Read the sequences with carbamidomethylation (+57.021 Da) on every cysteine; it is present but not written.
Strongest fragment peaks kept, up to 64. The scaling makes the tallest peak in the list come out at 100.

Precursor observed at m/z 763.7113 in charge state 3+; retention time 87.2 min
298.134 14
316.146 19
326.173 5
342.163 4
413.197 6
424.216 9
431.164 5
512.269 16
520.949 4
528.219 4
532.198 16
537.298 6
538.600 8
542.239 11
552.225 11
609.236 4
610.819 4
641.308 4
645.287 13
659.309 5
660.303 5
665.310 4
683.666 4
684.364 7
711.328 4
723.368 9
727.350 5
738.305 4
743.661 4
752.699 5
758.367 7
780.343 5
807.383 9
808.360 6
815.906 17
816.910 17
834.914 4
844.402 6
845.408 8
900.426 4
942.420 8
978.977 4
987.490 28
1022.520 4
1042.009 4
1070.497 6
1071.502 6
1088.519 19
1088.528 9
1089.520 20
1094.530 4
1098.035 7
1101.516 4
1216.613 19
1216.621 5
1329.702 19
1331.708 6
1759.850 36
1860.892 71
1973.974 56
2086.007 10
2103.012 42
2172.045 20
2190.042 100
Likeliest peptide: VSELTEWDIKPFCFINYK
Estimated confidence: almost certain
Chemical formula: C108H157N23O30S
Calculated mass: 2288.1187 Da
Bonds covered: 14 of 17
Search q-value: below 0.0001
Matched peaks:
424.22: y3 +NYK
537.30: y4 +I
684.36: y5 +F
844.40: y6 +C
1088.52: y8 +PF
1216.62: y9 +K
1329.70: y10 +I
815.91: y12²⁺ +WD
1759.85: y13 +E
1860.89: y14 +T
1973.97: y15 +L
987.49: y15²⁺
2103.01: y16 +E
2190.04: y17 +S
316.15: b3 +VSE
845.41: b7
723.37: b12²⁺
1071.50: y8-NH3
807.38: y12-NH3²⁺
978.98: y15-NH3²⁺
2086.01: y16-NH3
2172.05: y17-H2O
298.13: b3-H2O
512.27: b5-H2O
641.31: b6-H2O
942.42: b8-H2O
532.20: TEWD internal
552.23: PFCF internal
665.31: PFCFI internal
1089.52: y8 iso1

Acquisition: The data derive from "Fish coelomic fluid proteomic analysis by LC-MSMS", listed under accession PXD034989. The enzyme used for digestion was trypsin. Acquired on timsTOF Pro.